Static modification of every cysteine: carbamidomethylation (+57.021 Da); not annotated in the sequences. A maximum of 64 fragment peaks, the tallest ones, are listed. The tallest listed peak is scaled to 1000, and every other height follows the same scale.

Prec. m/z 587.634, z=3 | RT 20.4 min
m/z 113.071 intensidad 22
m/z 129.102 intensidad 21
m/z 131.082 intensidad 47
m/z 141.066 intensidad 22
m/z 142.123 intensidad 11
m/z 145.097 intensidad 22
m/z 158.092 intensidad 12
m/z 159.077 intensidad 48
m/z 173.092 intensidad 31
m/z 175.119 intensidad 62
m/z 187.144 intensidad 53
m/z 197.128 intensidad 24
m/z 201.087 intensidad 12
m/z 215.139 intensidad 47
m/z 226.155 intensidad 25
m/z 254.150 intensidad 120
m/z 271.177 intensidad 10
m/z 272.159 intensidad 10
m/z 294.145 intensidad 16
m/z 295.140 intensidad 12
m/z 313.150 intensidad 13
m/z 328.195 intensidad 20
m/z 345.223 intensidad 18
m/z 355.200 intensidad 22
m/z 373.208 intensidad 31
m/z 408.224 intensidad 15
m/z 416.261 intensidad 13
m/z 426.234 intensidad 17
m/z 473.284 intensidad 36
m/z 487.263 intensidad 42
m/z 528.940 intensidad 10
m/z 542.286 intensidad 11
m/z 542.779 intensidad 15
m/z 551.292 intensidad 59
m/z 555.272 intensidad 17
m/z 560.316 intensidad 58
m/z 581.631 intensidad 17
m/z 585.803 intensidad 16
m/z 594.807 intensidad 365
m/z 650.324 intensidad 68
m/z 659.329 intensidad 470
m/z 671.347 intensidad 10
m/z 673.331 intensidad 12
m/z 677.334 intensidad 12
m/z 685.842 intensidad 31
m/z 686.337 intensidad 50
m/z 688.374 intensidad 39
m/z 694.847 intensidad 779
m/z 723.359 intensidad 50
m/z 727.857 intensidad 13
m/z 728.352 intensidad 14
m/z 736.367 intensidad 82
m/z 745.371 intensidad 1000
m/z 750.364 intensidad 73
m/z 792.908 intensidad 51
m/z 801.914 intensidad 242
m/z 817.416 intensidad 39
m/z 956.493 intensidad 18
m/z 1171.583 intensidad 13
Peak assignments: {"y1": 175.119, "y3": 345.223, "y4": 416.261, "y5": 473.284, "y6": 560.316, "y7": 688.374, "y8": 817.416, "y9^2+": 487.263, "y10^2+": 551.292, "y11^2+": 594.807, "y12^2+": 659.329, "y13^2+": 694.847, "y14^2+": 745.371, "y15^2+": 801.914, "b2": 159.077, "b3": 272.159, "b4": 373.208, "y1-NH3": 158.092, "y2-NH3": 271.177, "y3-NH3": 328.195, "y7-NH3": 671.347, "y9-NH3": 956.493, "y10-H2O^2+": 542.286, "y10-NH3^2+": 542.779, "y11-NH3": 1171.583, "y11-H2O^2+": 585.803, "y12-H2O^2+": 650.324, "y13-H2O^2+": 685.842, "y13-NH3^2+": 686.337, "y14-H2O^2+": 736.367, "y15-H2O^2+": 792.908, "b2-H2O": 141.066, "b3-H2O": 254.150, "b4-H2O": 355.200, "b5-H2O": 426.234, "b6-H2O": 555.272, "b15-H2O^2+": 728.352, "a2": 131.082, "prec-H2O^3+": 581.631, "TA-CO internal": 145.097, "TA internal": 173.092, "TL-CO internal": 187.144, "TL-H2O internal": 197.128, "AE internal": 201.087, "TL internal": 215.139}
Proposed peptides:
1. GTLTAESQREQSGAGLR: almost certain, 99%
Mods: none

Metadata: Sample details: run type: standard. The technique used to fragment the peptides was HCD. Material: synthetic peptides.